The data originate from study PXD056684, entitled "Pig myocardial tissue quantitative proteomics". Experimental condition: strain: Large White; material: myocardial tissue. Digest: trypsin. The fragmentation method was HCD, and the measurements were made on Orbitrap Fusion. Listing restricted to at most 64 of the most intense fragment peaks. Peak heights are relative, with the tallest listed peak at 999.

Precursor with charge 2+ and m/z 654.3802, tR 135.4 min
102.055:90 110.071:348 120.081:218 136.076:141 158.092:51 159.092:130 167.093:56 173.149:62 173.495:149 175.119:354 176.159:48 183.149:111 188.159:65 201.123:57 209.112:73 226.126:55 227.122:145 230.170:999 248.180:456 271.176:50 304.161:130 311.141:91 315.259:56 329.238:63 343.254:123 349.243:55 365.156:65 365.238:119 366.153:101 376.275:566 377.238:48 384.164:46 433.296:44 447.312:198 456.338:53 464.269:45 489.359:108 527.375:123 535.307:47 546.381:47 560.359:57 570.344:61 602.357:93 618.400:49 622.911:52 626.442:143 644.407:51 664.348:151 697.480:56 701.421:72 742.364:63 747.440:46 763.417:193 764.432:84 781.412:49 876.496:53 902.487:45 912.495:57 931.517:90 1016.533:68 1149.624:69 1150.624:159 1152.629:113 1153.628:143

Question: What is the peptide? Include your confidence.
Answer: (+229.16)-FSAEVLGSLR (99%)

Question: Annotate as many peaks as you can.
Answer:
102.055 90 immonium E
110.071 348 unassigned
120.081 218 immonium F
136.076 141 unassigned
158.092 51 y1-17
159.092 130 unassigned
167.093 56 unassigned
173.149 62 unassigned
173.495 149 unassigned
175.119 354 y1
176.159 48 unassigned
183.149 111 unassigned
188.159 65 unassigned
201.123 57 unassigned
209.112 73 unassigned
226.126 55 unassigned
227.122 145 unassigned
230.170 999 whole tag
248.180 456 unassigned
271.176 50 y2-17
304.161 130 unassigned
311.141 91 unassigned
315.259 56 unassigned
329.238 63 unassigned
343.254 123 unassigned
349.243 55 a1
365.156 65 unassigned
365.238 119 unassigned
366.153 101 unassigned
376.275 566 unassigned
377.238 48 b1
384.164 46 unassigned
433.296 44 unassigned
447.312 198 unassigned
456.338 53 unassigned
464.269 45 b2
489.359 108 unassigned
527.375 123 unassigned
535.307 47 b3
546.381 47 unassigned
560.359 57 unassigned
570.344 61 unassigned
602.357 93 unassigned
618.400 49 unassigned
622.911 52 unassigned
626.442 143 unassigned
644.407 51 y6
664.348 151 b4
697.480 56 unassigned
701.421 72 unassigned
742.364 63 unassigned
747.440 46 unassigned
763.417 193 b5
764.432 84 unassigned
781.412 49 unassigned
876.496 53 b6
902.487 45 unassigned
912.495 57 unassigned
931.517 90 y9
1016.533 68 unassigned
1149.624 69 unassigned
1150.624 159 unassigned
1152.629 113 unassigned
1153.628 143 unassigned